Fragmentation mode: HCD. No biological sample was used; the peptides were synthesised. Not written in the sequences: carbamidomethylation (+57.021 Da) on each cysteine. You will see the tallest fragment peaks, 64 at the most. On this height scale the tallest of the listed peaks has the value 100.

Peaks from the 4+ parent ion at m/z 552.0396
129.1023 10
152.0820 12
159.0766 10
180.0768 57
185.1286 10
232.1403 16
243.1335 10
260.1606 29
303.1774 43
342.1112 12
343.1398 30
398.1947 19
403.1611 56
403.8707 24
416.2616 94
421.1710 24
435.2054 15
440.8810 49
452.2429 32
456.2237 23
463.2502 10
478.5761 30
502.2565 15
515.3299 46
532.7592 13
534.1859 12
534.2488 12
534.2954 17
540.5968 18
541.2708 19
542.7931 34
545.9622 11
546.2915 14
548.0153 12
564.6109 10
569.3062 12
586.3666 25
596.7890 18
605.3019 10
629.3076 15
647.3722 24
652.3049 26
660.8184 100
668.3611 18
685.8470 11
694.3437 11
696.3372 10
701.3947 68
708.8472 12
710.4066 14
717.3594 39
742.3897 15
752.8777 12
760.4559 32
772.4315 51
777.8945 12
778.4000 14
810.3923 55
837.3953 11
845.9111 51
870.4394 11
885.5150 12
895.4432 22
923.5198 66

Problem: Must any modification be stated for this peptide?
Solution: No, nothing to report.

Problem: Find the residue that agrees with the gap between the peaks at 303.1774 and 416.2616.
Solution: Subtraction gives 113.0842, which matches the residue mass of leucine or isoleucine (L/I) (113.0841).

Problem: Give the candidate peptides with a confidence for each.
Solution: HVQKQEAENQQLADAVLAGR
Posterior probability: 99%

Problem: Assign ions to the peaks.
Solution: b(11)++ = 660.8184, y(4) = 416.2616, y(7) = 701.3947, b(14)++ = 810.3923, y(8) = 772.4315, b(15)++ = 845.9111, b(11)+++ = 440.8810, y(5) = 515.3299, y(3) = 303.1774, b(12)++ = 717.3594, b(12)+++ = 478.5761, b(11)-NH3++ = 652.3049, y(6) = 586.3666, b(16)++ = 895.4432, b(10)+++ = 398.1947, b(10)++ = 596.7890, b(14)+++ = 540.5968, y(2) = 232.1403, b(13)+++ = 502.2565, b(9)++ = 532.7592, b(12)-NH3++ = 708.8472, b(13)++ = 752.8777, y(9) = 885.5150, b(15)-NH3++ = 837.3953, int. LA = 185.1286

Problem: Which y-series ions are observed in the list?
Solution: y2, y3, y4, y5, y6, y7, y8 and y9.

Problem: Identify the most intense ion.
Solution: m/z 660.8184 corresponds to b(11)++, i.e. the first 11 residues (HVQKQEAENQQ), charge 2+.